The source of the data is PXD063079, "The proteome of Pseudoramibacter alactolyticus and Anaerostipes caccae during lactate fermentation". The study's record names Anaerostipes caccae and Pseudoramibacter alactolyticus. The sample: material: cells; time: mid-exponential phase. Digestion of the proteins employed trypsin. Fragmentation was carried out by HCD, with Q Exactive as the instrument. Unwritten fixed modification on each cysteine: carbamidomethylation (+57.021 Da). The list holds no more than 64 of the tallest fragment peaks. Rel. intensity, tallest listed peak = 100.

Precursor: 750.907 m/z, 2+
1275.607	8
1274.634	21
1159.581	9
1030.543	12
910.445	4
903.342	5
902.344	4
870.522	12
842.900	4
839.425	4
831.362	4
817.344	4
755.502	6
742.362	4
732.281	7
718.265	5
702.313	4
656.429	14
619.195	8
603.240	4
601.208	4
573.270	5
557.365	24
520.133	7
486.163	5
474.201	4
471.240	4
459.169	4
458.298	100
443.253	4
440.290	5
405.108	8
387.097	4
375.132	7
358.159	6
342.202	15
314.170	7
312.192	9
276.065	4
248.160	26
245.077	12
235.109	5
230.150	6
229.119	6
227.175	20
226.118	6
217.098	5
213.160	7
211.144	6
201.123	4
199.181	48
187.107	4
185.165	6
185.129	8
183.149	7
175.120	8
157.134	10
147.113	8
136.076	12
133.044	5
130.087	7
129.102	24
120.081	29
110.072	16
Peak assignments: y4 (458.298), a2 (199.181), y2 (248.160), y5 (557.365), y1-H2O (129.102), y11 (1274.634), b2 (227.175), b3 (342.202), y6 (656.429), y9 (1030.543), y8 (870.522), internal DE (245.077), internal PIT (312.192), internal DEC (405.108), y1 (147.113), internal CDV (375.132), y1-NH3 (130.087), internal DVV (314.170), internal PI-CO (183.149), internal DECD (520.133), y7 (755.502), internal LD (229.119), internal PI (211.144), internal LDE (358.159), y2-H2O (230.150), Imm-C(cam) (133.044), y4-H2O (440.290), internal CD (276.065), a4 (443.253), internal LD-CO (201.123), b4 (471.240), internal CDVV (474.201), internal DEC-H2O (387.097)
Putative peptide: LLDECDVVVPITK (99%)
PTMs: only the fixed ones; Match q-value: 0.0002; Organism: Pseudoramibacter alactolyticus; Neutral mass: 1499.799 Da; Order taken from the database: P10-I11